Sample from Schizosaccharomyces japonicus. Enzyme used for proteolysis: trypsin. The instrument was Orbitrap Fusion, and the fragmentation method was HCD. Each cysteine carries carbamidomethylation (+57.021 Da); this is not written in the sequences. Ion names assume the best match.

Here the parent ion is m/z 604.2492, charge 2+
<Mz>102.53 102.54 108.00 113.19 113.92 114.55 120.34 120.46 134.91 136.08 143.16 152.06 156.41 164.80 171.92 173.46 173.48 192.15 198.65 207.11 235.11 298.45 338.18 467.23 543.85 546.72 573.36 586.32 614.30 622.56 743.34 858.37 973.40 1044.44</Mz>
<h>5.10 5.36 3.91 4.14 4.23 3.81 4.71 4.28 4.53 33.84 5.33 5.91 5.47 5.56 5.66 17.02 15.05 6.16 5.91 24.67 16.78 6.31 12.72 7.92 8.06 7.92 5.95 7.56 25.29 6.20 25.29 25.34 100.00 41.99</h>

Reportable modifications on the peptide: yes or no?
No.

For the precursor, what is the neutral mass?
Evaluating 2 × (m/z − 1.00728) gives 1206.484 Da.

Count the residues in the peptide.
Peptide length = 9 residues.

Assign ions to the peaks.
338.18 = y2 +YR, 467.23 = y3 +E, 614.30 = y4 +F, 743.34 = y5 +E, 858.37 = y6 +D, 973.40 = y7 +D, 1044.44 = y8 +A, 235.11 = b2 +YA, 207.11 = a2, 136.08 = imm(Y)

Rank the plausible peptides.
{"YADDEFEYR": "99%"}

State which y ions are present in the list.
y2, y3, y4, y5, y6, y7 and y8.